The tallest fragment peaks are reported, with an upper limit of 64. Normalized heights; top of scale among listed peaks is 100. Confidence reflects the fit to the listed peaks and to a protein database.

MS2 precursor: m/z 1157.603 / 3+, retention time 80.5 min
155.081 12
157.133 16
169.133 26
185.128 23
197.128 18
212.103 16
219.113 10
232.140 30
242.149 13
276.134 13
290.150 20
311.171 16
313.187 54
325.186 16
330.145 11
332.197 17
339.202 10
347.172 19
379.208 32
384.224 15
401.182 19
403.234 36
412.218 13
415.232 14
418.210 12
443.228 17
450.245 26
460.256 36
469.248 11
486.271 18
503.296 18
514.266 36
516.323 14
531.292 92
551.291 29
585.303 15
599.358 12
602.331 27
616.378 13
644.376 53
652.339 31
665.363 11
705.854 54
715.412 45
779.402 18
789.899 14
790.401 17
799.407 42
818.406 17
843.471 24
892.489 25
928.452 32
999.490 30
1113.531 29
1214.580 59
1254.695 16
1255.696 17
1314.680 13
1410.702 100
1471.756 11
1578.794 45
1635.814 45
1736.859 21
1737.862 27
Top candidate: ALQFAIAQPNLSGPVNLTGPAPVTNAEFTTAFGR
Confidence: high, 99%
PTMs: none
Molecular formula: C157H244N42O47
Monoisotopic mass: 3469.7994 Da
Cleavages seen: 21 of 33
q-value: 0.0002
Precursor neutral mass: 3469.787 Da
Order taken from the database: A1-L2, P9-L17, P20-A21, P22-V23, G33-R34
Peak annotations: 1410.702 (y13); 531.292 (b5); 1214.580 (y11); 313.187 (b3); 705.854 (y13++); 644.376 (b6); 1578.794 (y15); 1635.814 (y16); 715.412 (b7); 799.407 (y7); 514.266 (b5-NH3); 403.234 (int FAIA); 460.256 (b4); 379.208 (y3); 928.452 (y8); 652.339 (y6); 232.140 (y2); 999.490 (y9); 551.291 (y5); 1113.531 (y10); 1737.862 (y17 isotope); 169.133 (int PV-CO); 450.245 (y4); 843.471 (b8); 185.128 (b2); 1736.859 (y17); 347.172 (int QFA); 197.128 (int PV); 503.296 (a5); 443.228 (b4-NH3); 818.406 (y16++); 332.197 (int FAI); 790.401 (y15++ isotope); 325.186 (int PNL); 311.171 (int PVN); 212.103 (int PN); 157.133 (a2); 384.224 (int AIAQ); 789.899 (y15++); 276.134 (int QF); 242.149 (int LQ); 616.378 (a6); 412.218 (int PNLS); 1314.680 (y26++); 155.081 (int GP); 219.113 (int FA)

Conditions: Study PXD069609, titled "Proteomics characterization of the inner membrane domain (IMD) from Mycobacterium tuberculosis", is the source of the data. The material is from Mycobacterium tuberculosis TBR27. Digest: trypsin. The data come from Q Exactive.